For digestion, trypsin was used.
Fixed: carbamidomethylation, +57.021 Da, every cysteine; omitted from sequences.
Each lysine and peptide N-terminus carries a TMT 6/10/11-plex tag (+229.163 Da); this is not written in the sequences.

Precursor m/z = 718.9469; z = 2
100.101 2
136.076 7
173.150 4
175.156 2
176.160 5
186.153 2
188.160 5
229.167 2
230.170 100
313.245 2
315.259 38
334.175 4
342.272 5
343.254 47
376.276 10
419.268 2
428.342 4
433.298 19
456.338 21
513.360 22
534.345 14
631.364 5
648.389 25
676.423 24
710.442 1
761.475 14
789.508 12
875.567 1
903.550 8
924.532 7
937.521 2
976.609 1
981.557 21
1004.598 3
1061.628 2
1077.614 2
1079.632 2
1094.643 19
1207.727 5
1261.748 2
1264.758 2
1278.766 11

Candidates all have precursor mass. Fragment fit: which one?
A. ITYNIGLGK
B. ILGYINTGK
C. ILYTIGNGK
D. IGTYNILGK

It is B, ILGYINTGK. Looking at matched b and y ions, we get 6 for A, 16 for B, 8 for C and 6 for D.

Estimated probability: 99%
Peaks accounted for:
* 136.076 = Y immonium
* 230.170 = tag ion
* 315.259 = a1
* 334.175 = int LGY
* 343.254 = b1
* 376.276 = y1
* 428.342 = a2
* 433.298 = y2
* 456.338 = b2
* 513.360 = b3
* 534.345 = y3
* 631.364 = y4-NH3
* 648.389 = y4
* 676.423 = b4
* 710.442 = precursor-NH3++
* 761.475 = y5
* 789.508 = b5
* 903.550 = b6
* 924.532 = y6
* 976.609 = a7
* 981.557 = y7
* 1004.598 = b7
* 1061.628 = b8
* 1077.614 = y8-NH3
* 1094.643 = y8